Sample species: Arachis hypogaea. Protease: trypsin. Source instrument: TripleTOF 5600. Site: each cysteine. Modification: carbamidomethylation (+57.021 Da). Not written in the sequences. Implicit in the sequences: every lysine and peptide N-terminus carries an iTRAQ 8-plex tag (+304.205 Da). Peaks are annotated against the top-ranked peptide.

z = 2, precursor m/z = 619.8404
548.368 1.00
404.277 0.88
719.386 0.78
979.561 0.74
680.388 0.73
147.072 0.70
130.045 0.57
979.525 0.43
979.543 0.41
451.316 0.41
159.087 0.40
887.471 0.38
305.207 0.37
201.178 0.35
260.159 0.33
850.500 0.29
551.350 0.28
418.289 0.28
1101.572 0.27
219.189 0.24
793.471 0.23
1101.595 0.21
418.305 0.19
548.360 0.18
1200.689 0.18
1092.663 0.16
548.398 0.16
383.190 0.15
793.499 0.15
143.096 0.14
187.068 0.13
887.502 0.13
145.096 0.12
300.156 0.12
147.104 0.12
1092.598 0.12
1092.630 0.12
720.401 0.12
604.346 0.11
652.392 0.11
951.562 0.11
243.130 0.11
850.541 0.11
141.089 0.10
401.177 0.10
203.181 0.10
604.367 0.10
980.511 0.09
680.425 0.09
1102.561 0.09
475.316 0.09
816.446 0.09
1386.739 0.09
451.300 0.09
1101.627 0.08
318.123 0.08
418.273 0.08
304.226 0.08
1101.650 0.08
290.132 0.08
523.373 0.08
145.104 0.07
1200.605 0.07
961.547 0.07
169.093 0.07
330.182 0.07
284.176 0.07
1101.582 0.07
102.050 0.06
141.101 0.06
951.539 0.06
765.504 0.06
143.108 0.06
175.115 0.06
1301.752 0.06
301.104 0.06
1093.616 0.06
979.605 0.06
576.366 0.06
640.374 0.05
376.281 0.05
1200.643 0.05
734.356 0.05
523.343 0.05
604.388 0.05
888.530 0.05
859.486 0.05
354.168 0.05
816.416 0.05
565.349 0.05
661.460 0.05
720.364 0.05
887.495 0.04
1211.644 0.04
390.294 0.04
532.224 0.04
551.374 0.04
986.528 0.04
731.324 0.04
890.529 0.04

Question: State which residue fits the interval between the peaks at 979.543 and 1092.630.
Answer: The separation is 113.087, consistent with leucine or isoleucine (L/I) at residue mass 113.084.

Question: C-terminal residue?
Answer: Q, that is, glutamine.

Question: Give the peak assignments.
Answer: 260.16 [y2] | 404.28 [b1] | 551.35 [b2] | 680.39 [b3] | 793.47 [b4] | 850.50 [b5] | 979.54 [b6] | 1092.63 [b7] | 243.13 [y2-17] | 961.55 [b6-18] | 376.28 [a1] | 652.39 [a3] | 951.54 [a6] | 300.16 [ELG internal]

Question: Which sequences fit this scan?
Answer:
1. VFELGELQ (prob. 0.99)
Likely co-fragmented peptide: IGEDPAVDVWMADNLPK [z=4] - 451.32 [y1] | 475.32 [b2] | 548.37 [y2] | 719.39 [b4] | 887.47 [b6] | 1092.60 [y7] | 1101.57 [b8] | 1200.64 [b9]